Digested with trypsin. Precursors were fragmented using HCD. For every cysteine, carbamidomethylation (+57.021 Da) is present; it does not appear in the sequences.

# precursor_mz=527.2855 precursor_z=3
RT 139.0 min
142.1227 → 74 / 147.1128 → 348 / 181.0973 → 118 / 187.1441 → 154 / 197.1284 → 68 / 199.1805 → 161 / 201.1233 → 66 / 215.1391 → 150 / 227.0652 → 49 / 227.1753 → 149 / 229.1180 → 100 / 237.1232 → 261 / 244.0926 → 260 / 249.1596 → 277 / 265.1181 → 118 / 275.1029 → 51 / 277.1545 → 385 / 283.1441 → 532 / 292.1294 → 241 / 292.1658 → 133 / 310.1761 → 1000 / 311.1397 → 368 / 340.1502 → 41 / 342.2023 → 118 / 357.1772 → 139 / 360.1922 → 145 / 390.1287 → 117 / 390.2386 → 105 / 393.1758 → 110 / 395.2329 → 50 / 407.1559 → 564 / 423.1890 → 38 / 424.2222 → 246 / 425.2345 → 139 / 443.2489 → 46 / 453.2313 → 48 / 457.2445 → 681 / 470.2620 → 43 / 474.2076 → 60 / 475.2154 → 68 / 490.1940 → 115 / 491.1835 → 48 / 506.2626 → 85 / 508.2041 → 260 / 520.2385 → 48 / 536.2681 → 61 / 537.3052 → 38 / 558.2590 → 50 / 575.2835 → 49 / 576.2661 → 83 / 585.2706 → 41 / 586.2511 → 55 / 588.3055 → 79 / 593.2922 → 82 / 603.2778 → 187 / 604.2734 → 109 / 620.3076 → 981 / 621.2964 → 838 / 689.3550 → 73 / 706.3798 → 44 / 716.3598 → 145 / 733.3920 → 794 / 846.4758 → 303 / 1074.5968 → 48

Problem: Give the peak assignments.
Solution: 147.1128 is y1, 310.1761 is y2, 457.2445 is y3, 620.3076 is y4, 733.3920 is y5, 846.4758 is y6, 1074.5968 is y8, 215.1391 is b2, 506.2626 is b4, 292.1658 is y2-H2O, 197.1284 is b2-H2O, 360.1922 is b3-H2O, 603.2778 is b5-H2O, 716.3598 is b6-H2O, 187.1441 is a2, 199.1805 is int LL-CO, 201.1233 is int DL-CO, 227.1753 is int LL, 229.1180 is int DL, 237.1232 is int TY-CO, 244.0926 is int QD, 249.1596 is int LY-CO, 265.1181 is int TY, 277.1545 is int LY, 283.1441 is int YF-CO, 292.1294 is int YQ, 311.1397 is int YF, 342.2023 is int DLL, 357.1772 is int QDL, 390.2386 is int LLY, 393.1758 is int TYQ, 407.1559 is int YQD, 424.2222 is int LYF, 470.2620 is int QDLL, 508.2041 is int TYQD, 520.2385 is int YQDL, 537.3052 is int LLYF

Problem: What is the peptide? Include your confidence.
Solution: ITYQDLLLYFYK
Posterior probability: 99%
Other possibilities: none found